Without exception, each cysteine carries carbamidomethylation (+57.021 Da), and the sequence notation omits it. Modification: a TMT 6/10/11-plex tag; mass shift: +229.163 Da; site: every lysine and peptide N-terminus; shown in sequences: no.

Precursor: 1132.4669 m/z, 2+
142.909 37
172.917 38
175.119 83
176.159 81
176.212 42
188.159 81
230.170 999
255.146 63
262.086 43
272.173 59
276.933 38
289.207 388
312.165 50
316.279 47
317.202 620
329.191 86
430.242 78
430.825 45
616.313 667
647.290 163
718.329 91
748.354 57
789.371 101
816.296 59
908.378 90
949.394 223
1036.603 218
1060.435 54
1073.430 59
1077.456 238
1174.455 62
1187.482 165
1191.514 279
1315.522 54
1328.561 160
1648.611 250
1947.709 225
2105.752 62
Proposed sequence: SPSDCCHNQCAAGCTGPR 99%
Mods: only the fixed ones | Precursor mass error: +0.1 ppm | Source protein: Epidermal growth factor receptor (EGFR, P00533) | Protein's organism: Homo sapiens | Measured neutral mass: 2262.919 Da
Peak annotations: 175.119 y_1, 230.170 tag ion, 255.146 y_2-NH3, 262.086 int. CT, 272.173 y_2, 289.207 a_1, 312.165 y_3-NH3, 317.202 b_1, 329.191 y_3, 430.242 y_4, 616.313 b_4, 647.290 y_6, 718.329 y_7, 789.371 y_8, 816.296 y_14-NH3++, 949.394 y_9, 1060.435 y_10-NH3, 1073.430 b_7, 1077.456 y_10, 1174.455 y_11-NH3, 1187.482 b_8, 1191.514 y_11, 1315.522 b_9, 1328.561 y_12, 1648.611 y_14, 1947.709 y_17

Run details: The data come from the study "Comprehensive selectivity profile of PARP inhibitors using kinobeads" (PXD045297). Origin (species): Homo sapiens. Proteolytic enzyme: trypsin.